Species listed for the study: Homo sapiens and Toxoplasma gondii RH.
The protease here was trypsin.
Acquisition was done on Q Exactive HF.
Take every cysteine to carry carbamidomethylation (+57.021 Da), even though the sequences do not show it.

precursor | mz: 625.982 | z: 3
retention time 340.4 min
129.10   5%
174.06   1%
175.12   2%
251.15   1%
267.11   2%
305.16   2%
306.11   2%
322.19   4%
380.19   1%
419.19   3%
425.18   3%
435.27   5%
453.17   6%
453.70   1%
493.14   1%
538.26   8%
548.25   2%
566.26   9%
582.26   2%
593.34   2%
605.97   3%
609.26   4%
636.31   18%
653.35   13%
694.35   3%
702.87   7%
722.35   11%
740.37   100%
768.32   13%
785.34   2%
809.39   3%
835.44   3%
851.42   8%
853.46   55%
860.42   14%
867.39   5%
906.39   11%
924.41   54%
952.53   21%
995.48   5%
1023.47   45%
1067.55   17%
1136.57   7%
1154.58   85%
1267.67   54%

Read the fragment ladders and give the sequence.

The 3+ precursor at m/z 625.982 corresponds to a neutral mass of 1874.924 Da.

y ions: C-terminus first, starting mass water plus a proton (19.018):
y1 175.12: +156.10 = R
y2 322.19: +147.07 = F
y3 435.27: +113.08 = L/I
y? 653.35: +218.08 = a gap consistent with A + M(+15.99), or M + S
y? 740.37: +87.02 = S
y? 853.46: +113.09 = L/I
y? 952.53: +99.07 = V
y? 1067.55: +115.02 = D
y? 1154.58: +87.03 = S
y? 1267.67: +113.09 = L/I
Subtracting the last y ion from MH+: 608.26 = a gap, left open

b series read N-terminus first; origin at a proton (1.007):
b? 609.26: +608.25 = a gap, left open
b? 722.35: +113.09 = L/I
b? 809.39: +87.04 = S
b? 924.41: +115.02 = D
b? 1023.47: +99.06 = V
b? 1136.57: +113.10 = L/I

Putting the steps together: <gap 608.25>LSDVLS<gap 218.08>LFR. This is not a full sequence. I and L are not distinguished.

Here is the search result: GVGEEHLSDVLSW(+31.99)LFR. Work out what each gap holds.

608.25 Da is GVGEEH, whose residues add up to 608.255.
218.08 Da is W(+31.99), whose residues add up to 218.069.
The peptide's calculated mass is 1874.916 Da.

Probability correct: 90%
Ions assigned:
a2: 129.10
y1: 175.12
internal HL: 251.15
internal EH: 267.11
y2-17: 305.16
internal SW(+31.99): 306.11
y2: 322.19
internal EHL: 380.19
internal LSW(+31.99): 419.19
y3: 435.27
b9-18^2: 453.70
b6: 609.26
y4-17: 636.31
y4: 653.35
y11-17^2: 694.35
y11^2: 702.87
b7: 722.35
y5: 740.37
b8: 809.39
y6-18: 835.44
b15^2: 851.42
y6: 853.46
y14^2: 860.42
b9-18: 906.39
b9: 924.41
y7: 952.53
a10: 995.48
b10: 1023.47
y8: 1067.55
b11: 1136.57
y9: 1154.58
y10: 1267.67